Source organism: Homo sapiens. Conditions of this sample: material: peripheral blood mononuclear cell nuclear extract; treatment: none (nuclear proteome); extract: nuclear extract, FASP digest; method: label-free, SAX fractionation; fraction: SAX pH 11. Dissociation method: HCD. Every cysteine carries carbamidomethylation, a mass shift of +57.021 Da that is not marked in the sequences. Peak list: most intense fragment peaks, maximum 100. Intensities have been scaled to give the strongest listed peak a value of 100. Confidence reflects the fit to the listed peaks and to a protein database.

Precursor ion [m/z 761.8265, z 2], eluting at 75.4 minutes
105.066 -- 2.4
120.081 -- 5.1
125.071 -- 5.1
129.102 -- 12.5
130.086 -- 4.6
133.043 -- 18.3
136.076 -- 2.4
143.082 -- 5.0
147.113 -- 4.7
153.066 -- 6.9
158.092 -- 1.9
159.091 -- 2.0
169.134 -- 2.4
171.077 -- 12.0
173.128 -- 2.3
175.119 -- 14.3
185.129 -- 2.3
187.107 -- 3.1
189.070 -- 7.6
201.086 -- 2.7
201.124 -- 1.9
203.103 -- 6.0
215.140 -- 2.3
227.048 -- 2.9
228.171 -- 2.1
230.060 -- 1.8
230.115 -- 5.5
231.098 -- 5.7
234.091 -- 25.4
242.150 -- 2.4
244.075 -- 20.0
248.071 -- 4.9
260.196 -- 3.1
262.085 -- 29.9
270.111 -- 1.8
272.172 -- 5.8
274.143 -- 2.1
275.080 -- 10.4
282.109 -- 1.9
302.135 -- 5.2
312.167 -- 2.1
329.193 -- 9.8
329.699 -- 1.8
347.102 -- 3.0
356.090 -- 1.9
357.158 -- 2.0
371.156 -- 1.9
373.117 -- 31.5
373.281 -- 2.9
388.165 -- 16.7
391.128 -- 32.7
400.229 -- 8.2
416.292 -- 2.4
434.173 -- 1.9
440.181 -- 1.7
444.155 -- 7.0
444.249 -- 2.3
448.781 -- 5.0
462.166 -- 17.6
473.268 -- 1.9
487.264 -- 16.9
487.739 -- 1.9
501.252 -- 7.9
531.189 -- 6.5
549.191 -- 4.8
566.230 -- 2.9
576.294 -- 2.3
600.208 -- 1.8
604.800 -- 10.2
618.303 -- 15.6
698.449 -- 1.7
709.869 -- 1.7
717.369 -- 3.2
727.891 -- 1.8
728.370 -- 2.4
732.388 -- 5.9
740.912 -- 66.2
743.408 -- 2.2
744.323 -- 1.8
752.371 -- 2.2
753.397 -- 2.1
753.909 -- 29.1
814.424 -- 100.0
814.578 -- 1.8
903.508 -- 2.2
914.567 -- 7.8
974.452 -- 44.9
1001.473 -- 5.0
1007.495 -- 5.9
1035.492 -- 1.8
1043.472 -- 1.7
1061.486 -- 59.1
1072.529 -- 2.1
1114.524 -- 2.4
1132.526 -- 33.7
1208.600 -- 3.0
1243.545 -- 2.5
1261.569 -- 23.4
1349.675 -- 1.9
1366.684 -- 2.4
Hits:
1. CTEASCPVMSAGPR (99%)
Error: +0.7 ppm | Bond coverage: 12 of 13 | Source protein: MOB kinase activator 1A (MOB1A, Q9H8S9) | Position in protein: 79-92 | Taxon: Homo sapiens | Neutral mass: 1521.638 Da | Residues the ladder does not order: C1-T2
Peak labels:
175.12 → y_1 +R
272.17 → y_2 +P
329.19 → y_3 +G
400.23 → y_4 +A
487.26 → y_5 +S
618.30 → y_6 +M
717.37 → y_7 +V
814.42 → y_8 +P
974.45 → y_9 +C
1061.49 → y_10 +S
1132.53 → y_11 +A
1261.57 → y_12 +E
262.09 → b_2 +CT
391.13 → b_3 +E
462.17 → b_4 +A
549.19 → b_5 +S
158.09 → y_1-17
312.17 → y_3-17
1043.47 → y_10-18
1114.52 → y_11-18
1243.55 → y_12-18
244.08 → b_2-18
373.12 → b_3-18
444.16 → b_4-18
531.19 → b_5-18
133.04 → a_1
234.09 → a_2
434.17 → a_4
201.09 → int EA
203.10 → int TE-28
230.06 → int SC-18
231.10 → int TE
248.07 → int SC
302.14 → int TEA
357.16 → int CPV